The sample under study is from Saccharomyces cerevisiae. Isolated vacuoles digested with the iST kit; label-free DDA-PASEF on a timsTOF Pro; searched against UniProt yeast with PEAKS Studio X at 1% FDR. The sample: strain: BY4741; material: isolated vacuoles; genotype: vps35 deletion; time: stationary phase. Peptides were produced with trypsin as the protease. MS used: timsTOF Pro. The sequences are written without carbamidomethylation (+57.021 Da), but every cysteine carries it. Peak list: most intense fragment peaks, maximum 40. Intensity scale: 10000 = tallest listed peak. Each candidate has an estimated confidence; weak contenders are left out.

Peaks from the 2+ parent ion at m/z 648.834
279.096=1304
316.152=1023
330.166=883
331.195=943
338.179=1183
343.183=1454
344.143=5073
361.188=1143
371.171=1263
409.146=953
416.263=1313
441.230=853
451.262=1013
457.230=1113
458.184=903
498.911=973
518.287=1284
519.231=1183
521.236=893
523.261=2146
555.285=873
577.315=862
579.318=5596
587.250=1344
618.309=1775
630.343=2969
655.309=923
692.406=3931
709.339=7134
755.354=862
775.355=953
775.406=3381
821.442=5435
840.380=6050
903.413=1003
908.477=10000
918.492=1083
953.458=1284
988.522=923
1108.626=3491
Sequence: GMSLSEIYAGIR
Est. probability: 90%
Modifications: none
Monoisotopic mass: 1295.6544 Da
Share of listed intensity explained: 34%
Protein: Pre-rRNA-processing protein FHL1 (FHL1, P39521)
Protein positions: 482-493
Species: Saccharomyces cerevisiae
Measured neutral mass: 1295.653 Da
Order not shown by the fragments: G1-L4, A9-R12
Assigned peaks:
y8 908.477
y5 579.318
y7 821.442
y6 692.406
b6-H2O 587.250
y4 416.263
b4-H2O 371.171
int LSE 330.166